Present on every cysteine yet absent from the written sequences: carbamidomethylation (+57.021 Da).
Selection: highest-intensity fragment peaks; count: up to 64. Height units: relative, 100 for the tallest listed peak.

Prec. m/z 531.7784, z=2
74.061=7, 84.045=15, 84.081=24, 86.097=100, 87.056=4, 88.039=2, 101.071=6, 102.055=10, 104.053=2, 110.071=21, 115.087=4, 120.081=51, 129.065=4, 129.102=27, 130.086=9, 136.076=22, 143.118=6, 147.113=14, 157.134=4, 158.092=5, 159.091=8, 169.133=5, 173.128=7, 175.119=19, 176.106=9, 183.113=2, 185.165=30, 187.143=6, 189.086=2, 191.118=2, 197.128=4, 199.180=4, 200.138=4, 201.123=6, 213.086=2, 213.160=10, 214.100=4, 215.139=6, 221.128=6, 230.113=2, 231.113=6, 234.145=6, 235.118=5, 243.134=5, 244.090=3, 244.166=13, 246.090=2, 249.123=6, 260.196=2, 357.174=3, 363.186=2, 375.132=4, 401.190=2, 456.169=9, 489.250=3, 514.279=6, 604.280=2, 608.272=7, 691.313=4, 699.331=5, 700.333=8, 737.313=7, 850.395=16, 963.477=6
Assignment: VLLENMESK
Certainty: very strong, 99%
Close rivals: none
Mods: none; Formula: C45H79N11O16S; Calculated mass: 1061.5427 Da; Mass error: -0.4 ppm; Backbone bonds with an ion: 7 of 8; Protein: Ubiquitin carboxyl-terminal hydrolase (MEDL_51598, A0A8S3U628); Location: 302-310; Precursor neutral mass: 1061.542 Da; Residues whose order the peaks leave open: N5-M6
Fragment ions: immonium L/I = 86.097, a_2+ = 185.165, y_1-H2O+ = 129.102, immonium K-NH3 = 84.081, y_7+ = 850.395, immonium E-H2O = 84.045, y_1+ = 147.113, b_2+ = 213.160, immonium E = 102.055, y_1-NH3+ = 130.086, y_6+ = 737.313, y_5+ = 608.272, y_8+ = 963.477, y_2+ = 234.145, int(ENM) = 375.132, immonium N = 87.056, int(LEN) = 357.174, immonium M = 104.053, y_3+ = 363.186

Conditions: The sample originates from Mytilus edulis. Sample details: material: digestive gland mitochondria; extract: phosphoprotein enrichment; treatment: hypoxia-reoxygenation (10 min anoxia, 15 min reoxygenation). enzyme=trypsin. Instrument = Q Exactive.